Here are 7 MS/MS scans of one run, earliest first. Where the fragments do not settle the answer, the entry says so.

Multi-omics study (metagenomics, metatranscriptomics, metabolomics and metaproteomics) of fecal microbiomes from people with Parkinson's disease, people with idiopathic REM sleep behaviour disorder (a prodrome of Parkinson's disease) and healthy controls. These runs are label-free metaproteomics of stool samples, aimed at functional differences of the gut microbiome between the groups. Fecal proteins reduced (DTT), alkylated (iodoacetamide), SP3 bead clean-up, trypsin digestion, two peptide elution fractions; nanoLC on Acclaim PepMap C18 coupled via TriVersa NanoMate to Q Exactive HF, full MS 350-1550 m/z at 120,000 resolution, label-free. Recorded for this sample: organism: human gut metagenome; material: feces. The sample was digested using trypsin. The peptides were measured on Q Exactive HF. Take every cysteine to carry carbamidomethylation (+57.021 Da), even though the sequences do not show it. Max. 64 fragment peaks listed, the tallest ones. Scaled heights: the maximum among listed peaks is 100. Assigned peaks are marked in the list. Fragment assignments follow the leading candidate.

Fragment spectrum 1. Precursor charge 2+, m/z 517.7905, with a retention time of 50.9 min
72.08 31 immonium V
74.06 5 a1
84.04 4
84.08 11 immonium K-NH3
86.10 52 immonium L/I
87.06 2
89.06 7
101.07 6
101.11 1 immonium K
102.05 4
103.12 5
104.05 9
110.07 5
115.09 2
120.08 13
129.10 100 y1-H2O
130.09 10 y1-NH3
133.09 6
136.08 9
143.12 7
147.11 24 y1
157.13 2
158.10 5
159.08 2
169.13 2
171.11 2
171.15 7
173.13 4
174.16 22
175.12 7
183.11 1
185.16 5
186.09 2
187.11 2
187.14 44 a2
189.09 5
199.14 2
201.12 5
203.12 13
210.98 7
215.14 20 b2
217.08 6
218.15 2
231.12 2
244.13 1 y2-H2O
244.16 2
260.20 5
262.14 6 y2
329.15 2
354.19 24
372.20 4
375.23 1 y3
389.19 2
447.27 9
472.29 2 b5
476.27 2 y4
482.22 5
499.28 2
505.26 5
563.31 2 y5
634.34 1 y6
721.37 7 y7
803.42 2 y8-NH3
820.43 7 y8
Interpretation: TLVSASTLDK - 99%
Molecular formula: C44H79N11O17

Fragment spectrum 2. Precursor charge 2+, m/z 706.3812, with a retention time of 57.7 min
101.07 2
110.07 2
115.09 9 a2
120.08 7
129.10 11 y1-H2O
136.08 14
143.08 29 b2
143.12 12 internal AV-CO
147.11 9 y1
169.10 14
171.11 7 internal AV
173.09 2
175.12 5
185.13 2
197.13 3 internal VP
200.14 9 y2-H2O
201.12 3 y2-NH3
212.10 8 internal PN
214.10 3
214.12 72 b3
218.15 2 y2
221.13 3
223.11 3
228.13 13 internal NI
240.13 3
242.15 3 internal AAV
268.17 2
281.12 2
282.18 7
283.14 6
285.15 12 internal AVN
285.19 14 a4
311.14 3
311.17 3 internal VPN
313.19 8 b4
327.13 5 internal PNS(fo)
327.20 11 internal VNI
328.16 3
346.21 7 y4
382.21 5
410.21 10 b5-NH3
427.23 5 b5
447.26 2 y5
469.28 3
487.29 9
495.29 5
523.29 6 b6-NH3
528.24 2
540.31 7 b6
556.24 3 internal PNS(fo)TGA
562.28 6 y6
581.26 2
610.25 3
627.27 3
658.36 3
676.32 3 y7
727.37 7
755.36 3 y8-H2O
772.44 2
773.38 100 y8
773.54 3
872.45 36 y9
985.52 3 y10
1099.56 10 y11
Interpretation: AAAVNIVPNS(fo)TGAAK - 85%; alternatively AAAVNIVPNST(fo)GAAK - 5%
Molecular formula: C60H102N18O21

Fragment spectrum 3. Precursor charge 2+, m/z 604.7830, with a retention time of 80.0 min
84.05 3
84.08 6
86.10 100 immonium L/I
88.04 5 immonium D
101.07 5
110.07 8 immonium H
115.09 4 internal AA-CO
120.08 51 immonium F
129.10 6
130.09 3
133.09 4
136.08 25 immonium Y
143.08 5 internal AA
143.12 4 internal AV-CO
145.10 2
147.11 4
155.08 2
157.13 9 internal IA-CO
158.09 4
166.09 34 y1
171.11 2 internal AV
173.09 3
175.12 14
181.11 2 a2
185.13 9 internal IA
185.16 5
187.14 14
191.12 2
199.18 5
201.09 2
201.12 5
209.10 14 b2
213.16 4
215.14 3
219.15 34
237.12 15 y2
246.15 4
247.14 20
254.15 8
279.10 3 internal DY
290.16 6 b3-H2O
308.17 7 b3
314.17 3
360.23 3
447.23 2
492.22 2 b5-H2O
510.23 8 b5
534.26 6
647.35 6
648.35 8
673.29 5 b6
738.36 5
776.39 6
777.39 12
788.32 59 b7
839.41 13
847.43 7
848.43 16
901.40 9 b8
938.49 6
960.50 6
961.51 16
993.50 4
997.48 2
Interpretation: HAVSDYDIAAF - 99%
Molecular formula: C55H77N13O18

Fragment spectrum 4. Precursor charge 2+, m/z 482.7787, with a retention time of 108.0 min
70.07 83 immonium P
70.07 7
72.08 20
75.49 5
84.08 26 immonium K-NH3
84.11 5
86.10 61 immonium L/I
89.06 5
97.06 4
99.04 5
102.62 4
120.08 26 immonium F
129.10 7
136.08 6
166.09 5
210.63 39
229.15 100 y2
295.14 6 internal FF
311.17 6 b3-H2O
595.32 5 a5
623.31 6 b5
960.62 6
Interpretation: KAEFFIPL - 80%; alternatively something unlisted - 20%

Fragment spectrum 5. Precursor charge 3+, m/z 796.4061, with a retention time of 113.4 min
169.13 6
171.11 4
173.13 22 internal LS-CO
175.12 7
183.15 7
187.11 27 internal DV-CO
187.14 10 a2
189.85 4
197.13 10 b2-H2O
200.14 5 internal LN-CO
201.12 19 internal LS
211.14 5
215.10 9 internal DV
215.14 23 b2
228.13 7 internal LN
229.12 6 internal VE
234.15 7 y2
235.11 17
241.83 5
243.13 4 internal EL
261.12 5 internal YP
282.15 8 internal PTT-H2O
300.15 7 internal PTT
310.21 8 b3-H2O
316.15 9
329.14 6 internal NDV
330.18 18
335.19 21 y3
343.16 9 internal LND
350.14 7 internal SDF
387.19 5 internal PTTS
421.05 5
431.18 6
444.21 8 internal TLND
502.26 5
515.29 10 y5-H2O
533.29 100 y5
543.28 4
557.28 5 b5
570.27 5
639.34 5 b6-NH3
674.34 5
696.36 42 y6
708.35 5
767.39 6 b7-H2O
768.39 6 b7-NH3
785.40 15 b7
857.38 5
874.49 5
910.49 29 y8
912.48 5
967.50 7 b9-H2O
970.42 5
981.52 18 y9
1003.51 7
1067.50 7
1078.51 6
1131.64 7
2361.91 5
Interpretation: ITLNDVELSASDFAITYPTTSK selected as M+1 - 90%
Molecular formula: C106H168N24O38

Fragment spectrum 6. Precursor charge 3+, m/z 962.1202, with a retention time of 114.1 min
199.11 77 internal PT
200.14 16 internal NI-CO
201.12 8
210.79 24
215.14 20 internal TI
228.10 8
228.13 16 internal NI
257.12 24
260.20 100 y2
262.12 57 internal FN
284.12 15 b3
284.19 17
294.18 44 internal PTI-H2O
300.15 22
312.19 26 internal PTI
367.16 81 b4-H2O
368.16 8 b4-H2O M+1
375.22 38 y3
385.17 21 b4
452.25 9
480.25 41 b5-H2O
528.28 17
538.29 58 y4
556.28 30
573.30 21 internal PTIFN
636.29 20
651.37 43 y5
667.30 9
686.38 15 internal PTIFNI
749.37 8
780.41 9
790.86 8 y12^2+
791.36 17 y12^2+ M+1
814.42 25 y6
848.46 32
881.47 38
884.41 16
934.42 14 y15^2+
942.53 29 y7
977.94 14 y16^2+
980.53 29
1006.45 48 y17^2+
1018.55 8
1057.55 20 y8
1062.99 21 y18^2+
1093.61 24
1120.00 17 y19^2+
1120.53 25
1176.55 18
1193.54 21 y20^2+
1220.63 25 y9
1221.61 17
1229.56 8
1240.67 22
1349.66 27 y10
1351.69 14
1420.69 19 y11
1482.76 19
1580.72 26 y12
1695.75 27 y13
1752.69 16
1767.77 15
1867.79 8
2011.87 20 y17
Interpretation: DAPTIFNIGSTADCAEYDKYIYDLK selected as M+1 - 99%
Molecular formula: C129H191N29O44S

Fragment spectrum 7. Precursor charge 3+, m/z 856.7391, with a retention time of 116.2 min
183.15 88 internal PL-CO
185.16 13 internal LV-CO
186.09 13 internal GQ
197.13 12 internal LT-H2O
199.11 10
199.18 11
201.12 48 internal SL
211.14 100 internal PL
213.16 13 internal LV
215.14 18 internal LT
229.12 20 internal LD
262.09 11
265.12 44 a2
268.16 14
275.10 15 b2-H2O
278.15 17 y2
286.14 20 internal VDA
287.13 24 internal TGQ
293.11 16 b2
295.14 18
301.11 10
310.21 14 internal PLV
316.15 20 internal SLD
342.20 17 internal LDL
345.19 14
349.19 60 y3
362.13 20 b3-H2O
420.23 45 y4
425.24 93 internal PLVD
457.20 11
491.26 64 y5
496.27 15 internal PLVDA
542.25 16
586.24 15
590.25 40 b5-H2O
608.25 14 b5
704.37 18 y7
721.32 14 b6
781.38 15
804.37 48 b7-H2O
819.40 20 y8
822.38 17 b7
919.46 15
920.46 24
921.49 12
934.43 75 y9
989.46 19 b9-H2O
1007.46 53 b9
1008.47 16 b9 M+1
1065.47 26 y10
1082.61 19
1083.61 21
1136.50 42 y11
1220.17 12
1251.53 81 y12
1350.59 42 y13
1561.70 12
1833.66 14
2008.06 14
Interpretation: EYSLDLTGQPLVDAMDDNVAAAMK selected as M+1 - 99%
Molecular formula: C109H175N27O40S2